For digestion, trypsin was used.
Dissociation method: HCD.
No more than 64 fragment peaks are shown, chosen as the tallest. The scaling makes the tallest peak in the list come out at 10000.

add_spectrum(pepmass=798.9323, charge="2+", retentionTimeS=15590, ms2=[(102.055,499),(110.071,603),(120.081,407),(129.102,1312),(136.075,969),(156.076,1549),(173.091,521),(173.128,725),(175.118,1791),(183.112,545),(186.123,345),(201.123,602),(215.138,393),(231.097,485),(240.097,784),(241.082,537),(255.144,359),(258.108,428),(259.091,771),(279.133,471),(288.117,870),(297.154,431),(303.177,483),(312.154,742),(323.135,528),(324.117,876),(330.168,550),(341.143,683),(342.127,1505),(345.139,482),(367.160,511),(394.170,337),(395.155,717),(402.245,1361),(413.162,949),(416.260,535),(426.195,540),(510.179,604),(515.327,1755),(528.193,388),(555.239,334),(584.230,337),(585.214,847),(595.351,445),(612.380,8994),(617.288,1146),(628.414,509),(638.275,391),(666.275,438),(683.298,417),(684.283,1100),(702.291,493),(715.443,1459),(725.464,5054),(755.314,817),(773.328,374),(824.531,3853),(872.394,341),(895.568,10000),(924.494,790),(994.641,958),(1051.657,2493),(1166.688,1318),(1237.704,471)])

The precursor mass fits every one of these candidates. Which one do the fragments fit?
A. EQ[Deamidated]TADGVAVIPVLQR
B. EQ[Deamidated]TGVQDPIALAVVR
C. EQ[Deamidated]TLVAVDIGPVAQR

A
Matched ions (b and y): 15 for A, 4 for B and 4 for C.

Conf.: confident, 99%
Assigned peaks: {"102.055": "a1", "173.091": "TA internal", "175.118": "y1", "231.097": "a2", "241.082": "b2-H2O", "259.091": "b2", "288.117": "TAD internal", "303.177": "y2", "342.127": "b3-H2O", "345.139": "TADG internal", "413.162": "b4-H2O", "416.260": "y3", "515.327": "y4", "528.193": "b5-H2O", "585.214": "b6-H2O", "595.351": "y5-NH3", "612.380": "y5", "684.283": "b7-H2O", "702.291": "b7", "725.464": "y6", "755.314": "b8-H2O", "773.328": "b8", "824.531": "y7", "872.394": "b9", "895.568": "y8", "994.641": "y9", "1051.657": "y10", "1166.688": "y11"}